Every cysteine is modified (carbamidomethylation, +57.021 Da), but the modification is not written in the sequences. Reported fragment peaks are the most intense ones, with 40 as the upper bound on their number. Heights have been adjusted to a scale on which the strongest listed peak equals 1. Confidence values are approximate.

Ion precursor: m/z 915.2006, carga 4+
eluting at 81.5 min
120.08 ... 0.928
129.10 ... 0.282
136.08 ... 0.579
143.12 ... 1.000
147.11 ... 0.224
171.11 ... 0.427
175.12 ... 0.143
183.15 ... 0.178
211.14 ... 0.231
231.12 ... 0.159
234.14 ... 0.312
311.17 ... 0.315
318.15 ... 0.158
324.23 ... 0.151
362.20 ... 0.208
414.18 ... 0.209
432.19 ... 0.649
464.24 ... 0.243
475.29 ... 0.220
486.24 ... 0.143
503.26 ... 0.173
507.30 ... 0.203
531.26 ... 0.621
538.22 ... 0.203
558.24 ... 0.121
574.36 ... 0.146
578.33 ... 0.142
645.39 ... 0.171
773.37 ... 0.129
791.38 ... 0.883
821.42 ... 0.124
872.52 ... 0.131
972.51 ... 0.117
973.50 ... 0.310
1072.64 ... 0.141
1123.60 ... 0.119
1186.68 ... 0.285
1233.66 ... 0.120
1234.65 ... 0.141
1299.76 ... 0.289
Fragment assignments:
y(1) +K	147.11
y(2) +S	234.14
y(4) +TE	464.24
y(7) +PTE	791.38
b(2) +GL	171.11
b(8)	821.42
y(1)-H2O	129.10
y(7)-H2O	773.37
a(2)	143.12
internal PL-CO	183.15
internal PL	211.14
internal PLI	324.23
internal PTETE	558.24
imm F	120.08
imm Y	136.08
Top hit: GLIDDGIHPPTMYFPLIVHEALM[Oxidation]FE[Methyl]PTETESK
Reliability: speculative
Close rivals: GLIDDGIHPPTMYFPLIVHE[Methyl]ALM[Oxidation]FEPTETESK (speculative)
Measured neutral mass: 3656.773 Da

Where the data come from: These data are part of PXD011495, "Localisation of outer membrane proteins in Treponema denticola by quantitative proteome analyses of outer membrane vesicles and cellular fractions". The biological source of the sample is Treponema denticola ATCC 35405. Proteins were digested with trypsin. Acquisition instrument: Q Exactive.